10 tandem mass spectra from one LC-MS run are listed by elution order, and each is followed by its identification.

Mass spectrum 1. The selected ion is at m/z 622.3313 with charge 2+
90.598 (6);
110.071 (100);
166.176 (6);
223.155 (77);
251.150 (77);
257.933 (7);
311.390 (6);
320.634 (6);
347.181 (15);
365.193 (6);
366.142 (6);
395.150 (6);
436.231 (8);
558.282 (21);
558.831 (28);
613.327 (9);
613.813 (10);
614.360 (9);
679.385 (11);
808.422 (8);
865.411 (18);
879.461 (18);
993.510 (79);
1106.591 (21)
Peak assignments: {"110.071": "H immonium", "223.155": "a(2)", "251.150": "b(2)", "347.181": "b(3)-H2O", "365.193": "b(3)", "436.231": "b(4)", "613.327": "precursor-H2O²⁺", "613.813": "precursor-NH3²⁺", "679.385": "y(5)", "808.422": "y(6)", "879.461": "y(7)", "993.510": "y(8)", "1106.591": "y(9)"}
Candidate: HLNAEYVNRK
Assignment confidence: 0.99
Error: +0.9 ppm

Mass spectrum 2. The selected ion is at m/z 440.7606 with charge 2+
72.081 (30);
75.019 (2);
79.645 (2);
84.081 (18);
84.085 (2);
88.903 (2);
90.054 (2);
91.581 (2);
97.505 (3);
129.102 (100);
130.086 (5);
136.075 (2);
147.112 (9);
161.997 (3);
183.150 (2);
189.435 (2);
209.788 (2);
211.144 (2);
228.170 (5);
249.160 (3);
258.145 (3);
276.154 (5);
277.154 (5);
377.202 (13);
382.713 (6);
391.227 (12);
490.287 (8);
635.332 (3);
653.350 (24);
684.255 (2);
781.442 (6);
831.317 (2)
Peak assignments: {"72.081": "V immonium", "84.081": "K-NH3 immonium", "129.102": "y(1)-H2O", "130.086": "y(1)-NH3", "136.075": "Y immonium", "147.112": "y(1)", "211.144": "b(2)-NH3", "228.170": "b(2)", "249.160": "YL-CO internal", "258.145": "y(2)-H2O", "276.154": "y(2)", "277.154": "YL internal", "377.202": "y(3)", "382.713": "y(6)-NH3²⁺", "391.227": "b(3)", "490.287": "y(4)", "635.332": "y(5)-H2O", "653.350": "y(5)", "781.442": "y(6)"}
Candidate: VKYLTEK
Assignment confidence: 0.99
Error: +0.1 ppm

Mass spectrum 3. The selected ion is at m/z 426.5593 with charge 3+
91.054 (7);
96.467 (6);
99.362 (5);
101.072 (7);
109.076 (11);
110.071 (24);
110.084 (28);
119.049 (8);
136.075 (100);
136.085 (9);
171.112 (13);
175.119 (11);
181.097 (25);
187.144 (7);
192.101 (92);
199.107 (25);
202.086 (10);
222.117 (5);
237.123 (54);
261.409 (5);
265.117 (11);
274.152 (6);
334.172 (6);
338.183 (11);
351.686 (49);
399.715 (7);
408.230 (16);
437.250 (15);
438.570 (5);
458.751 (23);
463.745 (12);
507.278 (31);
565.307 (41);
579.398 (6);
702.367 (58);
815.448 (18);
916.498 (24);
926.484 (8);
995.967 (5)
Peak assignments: {"101.072": "Q immonium", "110.071": "H immonium", "136.075": "Y immonium", "171.112": "TP-CO internal", "175.119": "y(1)", "181.097": "TP-H2O internal", "199.107": "TP internal", "237.123": "a(2)", "265.117": "b(2)", "334.172": "a(3)", "338.183": "y(2)", "351.686": "y(5)²⁺", "399.715": "y(6)-NH3²⁺", "408.230": "y(6)²⁺", "437.250": "y(3)", "458.751": "y(7)²⁺", "507.278": "y(8)²⁺", "565.307": "y(4)", "702.367": "y(5)", "815.448": "y(6)", "916.498": "y(7)"}
Candidate: YTPTIHQVYR
Assignment confidence: 0.99
Error: -0.3 ppm

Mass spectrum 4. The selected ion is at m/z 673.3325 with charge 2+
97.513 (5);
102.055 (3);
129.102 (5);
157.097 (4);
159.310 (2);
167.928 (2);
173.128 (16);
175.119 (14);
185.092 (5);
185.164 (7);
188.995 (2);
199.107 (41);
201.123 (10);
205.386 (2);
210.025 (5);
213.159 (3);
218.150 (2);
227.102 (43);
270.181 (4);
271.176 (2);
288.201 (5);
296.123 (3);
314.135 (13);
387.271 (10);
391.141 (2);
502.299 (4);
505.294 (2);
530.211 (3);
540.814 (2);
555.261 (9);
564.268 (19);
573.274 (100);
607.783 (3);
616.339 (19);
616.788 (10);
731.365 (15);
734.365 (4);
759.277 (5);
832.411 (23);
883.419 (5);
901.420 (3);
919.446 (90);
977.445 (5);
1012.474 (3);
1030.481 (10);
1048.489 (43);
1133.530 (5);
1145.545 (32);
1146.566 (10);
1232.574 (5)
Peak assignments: {"102.055": "E immonium", "157.097": "SP-CO internal", "173.128": "a(2)", "175.119": "y(1)", "185.092": "SP internal", "185.164": "VL-CO internal", "199.107": "PE-CO internal", "201.123": "b(2)", "213.159": "VL internal", "227.102": "PE internal", "270.181": "a(3)", "271.176": "y(2)-NH3", "288.201": "y(2)", "296.123": "SPE-H2O internal", "314.135": "SPE internal", "387.271": "y(3)", "502.299": "y(4)", "530.211": "PESTD internal", "564.268": "y(10)-H2O²⁺", "573.274": "y(10)²⁺", "607.783": "y(11)-H2O²⁺", "616.339": "y(5)", "616.788": "y(11)²⁺", "731.365": "y(6)", "832.411": "y(7)", "919.446": "y(8)", "1030.481": "y(9)-H2O", "1048.489": "y(9)", "1145.545": "y(10)", "1232.574": "y(11)"}
Candidate: ISPESTDNDVLR
Assignment confidence: 0.99
Error: -1.2 ppm

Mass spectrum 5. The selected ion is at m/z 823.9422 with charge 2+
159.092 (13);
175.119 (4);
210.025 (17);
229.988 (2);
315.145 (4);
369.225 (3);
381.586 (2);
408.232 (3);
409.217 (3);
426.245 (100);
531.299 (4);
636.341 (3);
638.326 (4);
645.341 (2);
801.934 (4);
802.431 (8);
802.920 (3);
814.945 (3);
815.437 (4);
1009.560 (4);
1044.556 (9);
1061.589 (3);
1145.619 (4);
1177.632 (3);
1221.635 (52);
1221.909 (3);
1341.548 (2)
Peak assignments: {"159.092": "W immonium", "175.119": "y(1)", "315.145": "WQ internal", "369.225": "y(3)", "409.217": "y(4)-NH3", "426.245": "y(4)", "531.299": "y(10)²⁺", "638.326": "y(6)", "814.945": "precursor-H2O²⁺", "815.437": "precursor-NH3²⁺", "1009.560": "b(9)", "1044.556": "y(10)-NH3", "1061.589": "y(10)", "1145.619": "y(11)-NH3", "1221.635": "b(11)"}
Candidate: VAWQTPVARPDGPPR
Assignment confidence: 0.90
Error: +0.6 ppm

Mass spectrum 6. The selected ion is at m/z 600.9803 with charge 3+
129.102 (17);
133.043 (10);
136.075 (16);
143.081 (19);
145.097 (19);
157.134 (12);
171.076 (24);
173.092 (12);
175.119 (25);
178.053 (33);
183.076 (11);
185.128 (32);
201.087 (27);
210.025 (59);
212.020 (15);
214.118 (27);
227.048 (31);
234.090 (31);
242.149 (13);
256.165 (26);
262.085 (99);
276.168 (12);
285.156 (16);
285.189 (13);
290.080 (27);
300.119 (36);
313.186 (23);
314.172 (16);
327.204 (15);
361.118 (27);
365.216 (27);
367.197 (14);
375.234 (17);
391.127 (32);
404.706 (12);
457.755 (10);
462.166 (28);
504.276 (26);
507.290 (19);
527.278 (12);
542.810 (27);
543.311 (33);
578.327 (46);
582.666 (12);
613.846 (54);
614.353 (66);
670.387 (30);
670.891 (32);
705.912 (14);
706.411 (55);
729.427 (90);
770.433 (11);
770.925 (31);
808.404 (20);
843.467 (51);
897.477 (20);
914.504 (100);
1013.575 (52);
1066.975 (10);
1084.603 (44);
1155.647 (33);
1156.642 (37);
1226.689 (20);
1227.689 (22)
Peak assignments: {"133.043": "C(cam) immonium", "143.081": "AA internal", "157.134": "AL-CO internal", "173.092": "EA-CO internal", "175.119": "y(1)", "183.076": "EA-H2O internal", "185.128": "AL internal", "201.087": "EA internal", "214.118": "AAA internal", "234.090": "a(2)", "242.149": "AAV internal", "256.165": "ALA internal", "262.085": "b(2)", "276.168": "y(2)", "285.156": "VAN internal", "290.080": "C[+57.0215]E internal", "313.186": "AAAV internal", "314.172": "EAL internal", "327.204": "ALAA internal", "361.118": "C[+57.0215]EA internal", "365.216": "y(6)²⁺", "375.234": "y(3)", "391.127": "b(3)", "457.755": "y(8)²⁺", "462.166": "b(4)", "504.276": "y(4)", "507.290": "y(9)²⁺", "542.810": "y(10)²⁺", "543.311": "y(10)²⁺ M+1", "578.327": "y(11)²⁺", "613.846": "y(12)²⁺", "614.353": "y(5)-H2O", "670.387": "y(13)²⁺", "670.891": "y(13)²⁺ M+1", "705.912": "y(14)²⁺", "729.427": "y(6)", "770.433": "y(15)²⁺", "843.467": "y(7)", "897.477": "y(8)-NH3", "914.504": "y(8)", "1013.575": "y(9)", "1084.603": "y(10)", "1155.647": "y(11)", "1156.642": "y(11) M+1", "1226.689": "y(12)", "1227.689": "y(12) M+1"}
Candidate: TC[+57.0215]EALAAAVANPKEVTR
Assignment confidence: 0.99
Error: -0.5 ppm

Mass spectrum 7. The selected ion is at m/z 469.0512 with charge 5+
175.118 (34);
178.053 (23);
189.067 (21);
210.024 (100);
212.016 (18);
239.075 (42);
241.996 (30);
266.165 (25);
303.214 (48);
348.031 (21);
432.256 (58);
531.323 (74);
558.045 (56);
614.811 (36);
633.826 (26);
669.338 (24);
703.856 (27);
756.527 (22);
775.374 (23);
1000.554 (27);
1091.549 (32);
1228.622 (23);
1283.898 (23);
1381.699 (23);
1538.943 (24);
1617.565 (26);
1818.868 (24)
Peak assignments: {"175.118": "y(1)", "266.165": "y(4)²⁺", "303.214": "y(2)", "432.256": "y(3)", "531.323": "y(4)", "614.811": "y(10)²⁺", "1000.554": "b(9)", "1091.549": "y(9)", "1228.622": "y(10)"}
Candidate: LSSSQRDILLHEASC[+57.0215]IVEKR
Assignment confidence: 0.90
Error: -1.0 ppm

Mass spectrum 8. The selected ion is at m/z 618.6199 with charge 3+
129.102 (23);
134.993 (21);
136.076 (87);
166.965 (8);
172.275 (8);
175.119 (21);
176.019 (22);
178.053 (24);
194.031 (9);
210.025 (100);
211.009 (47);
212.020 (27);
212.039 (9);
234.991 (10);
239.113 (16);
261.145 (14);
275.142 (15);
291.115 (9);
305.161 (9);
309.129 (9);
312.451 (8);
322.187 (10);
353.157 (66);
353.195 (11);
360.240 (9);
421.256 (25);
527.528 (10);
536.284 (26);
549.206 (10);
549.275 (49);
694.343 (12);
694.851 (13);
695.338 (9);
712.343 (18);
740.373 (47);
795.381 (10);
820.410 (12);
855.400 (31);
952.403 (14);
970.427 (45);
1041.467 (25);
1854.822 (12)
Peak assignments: {"136.076": "Y immonium", "175.119": "y(1)", "239.113": "b(2)", "275.142": "b(5)²⁺", "305.161": "y(2)-NH3", "322.187": "y(2)", "353.157": "b(3)", "421.256": "y(3)", "536.284": "y(4)", "549.275": "b(5)", "712.343": "b(6)", "740.373": "y(6)", "795.381": "b(7)-H2O", "855.400": "y(7)", "970.427": "y(8)", "1041.467": "y(9)"}
Candidate: HTNPVYTADDGFDVFR
Assignment confidence: 0.99
Error: -0.1 ppm

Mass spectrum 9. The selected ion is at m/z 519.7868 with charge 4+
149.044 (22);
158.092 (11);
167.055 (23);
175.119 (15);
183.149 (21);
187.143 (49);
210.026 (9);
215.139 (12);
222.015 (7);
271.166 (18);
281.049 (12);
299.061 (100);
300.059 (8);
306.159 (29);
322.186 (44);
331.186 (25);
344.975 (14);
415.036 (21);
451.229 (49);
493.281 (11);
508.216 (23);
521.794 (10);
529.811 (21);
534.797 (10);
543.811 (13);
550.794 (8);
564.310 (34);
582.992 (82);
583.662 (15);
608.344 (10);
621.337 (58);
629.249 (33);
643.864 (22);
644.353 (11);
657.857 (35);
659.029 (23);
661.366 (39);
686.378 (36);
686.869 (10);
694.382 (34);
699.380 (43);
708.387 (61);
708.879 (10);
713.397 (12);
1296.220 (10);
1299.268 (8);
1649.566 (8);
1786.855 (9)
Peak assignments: {"158.092": "y(1)-NH3", "175.119": "y(1)", "187.143": "a(2)", "215.139": "b(2)", "322.186": "y(2)", "331.186": "y(5)²⁺", "451.229": "y(3)", "564.310": "y(4)", "582.992": "y(14)³⁺", "621.337": "y(15)³⁺", "657.857": "b(11)²⁺", "659.029": "y(16)³⁺", "661.366": "y(5)", "699.380": "b(12)-H2O²⁺", "708.387": "b(12)²⁺"}
Candidate: TLDVREYRPLATPIEFR
Assignment confidence: 0.99
Error: +0.8 ppm

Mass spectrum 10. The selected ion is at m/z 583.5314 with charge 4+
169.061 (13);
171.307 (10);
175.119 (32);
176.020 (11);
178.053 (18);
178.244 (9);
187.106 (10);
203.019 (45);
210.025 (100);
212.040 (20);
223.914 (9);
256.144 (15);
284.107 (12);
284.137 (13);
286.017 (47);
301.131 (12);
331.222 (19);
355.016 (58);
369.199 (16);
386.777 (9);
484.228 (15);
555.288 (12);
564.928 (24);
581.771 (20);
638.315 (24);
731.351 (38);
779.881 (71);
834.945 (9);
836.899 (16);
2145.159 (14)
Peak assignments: {"175.119": "y(1)", "187.106": "b(2)", "331.222": "y(2)", "581.771": "y(8)²⁺", "638.315": "y(9)²⁺", "731.351": "y(10)²⁺", "779.881": "y(11)²⁺", "836.899": "y(12)²⁺"}
Candidate: SVQGTWNPWLWHYETDRR
Assignment confidence: 0.90
Error: -0.7 ppm

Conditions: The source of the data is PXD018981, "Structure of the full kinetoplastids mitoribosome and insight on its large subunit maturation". The study's record names Leishmania tarentolae and Trypanosoma cruzi cruzi. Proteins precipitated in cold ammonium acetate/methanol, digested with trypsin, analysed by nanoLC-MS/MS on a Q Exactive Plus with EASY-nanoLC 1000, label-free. The protein sample was treated with trypsin for digestion.